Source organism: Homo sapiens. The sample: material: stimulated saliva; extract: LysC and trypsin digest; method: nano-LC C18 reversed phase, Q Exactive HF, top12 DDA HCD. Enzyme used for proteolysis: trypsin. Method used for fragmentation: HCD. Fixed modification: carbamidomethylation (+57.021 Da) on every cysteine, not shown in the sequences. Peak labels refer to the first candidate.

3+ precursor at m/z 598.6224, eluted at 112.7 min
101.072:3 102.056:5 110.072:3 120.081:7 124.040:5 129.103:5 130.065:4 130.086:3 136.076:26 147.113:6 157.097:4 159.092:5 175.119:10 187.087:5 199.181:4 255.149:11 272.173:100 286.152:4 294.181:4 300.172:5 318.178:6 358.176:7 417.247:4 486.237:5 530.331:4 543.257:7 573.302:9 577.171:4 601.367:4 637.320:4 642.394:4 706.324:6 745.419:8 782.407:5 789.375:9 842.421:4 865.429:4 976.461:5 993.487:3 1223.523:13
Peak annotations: y2 (272.173), immonium Y (136.076), y2-17 (255.149), y1 (175.119), y5 (573.302), y7 (789.375), int PPYQG (543.257), int PPY (358.176), int PPYQGY (706.324), b2 (300.172), int PPYQ (486.237), immonium W (159.092), immonium E (102.056), b7 (842.421), immonium Q (101.072)
Top candidate: WIPPYQGYSESVDPR [90%]
Formula: C83H116N20O25 | Calculated monoisotopic mass: 1792.8420 Da | Precursor error: +1.8 ppm | Intensity explained: 63%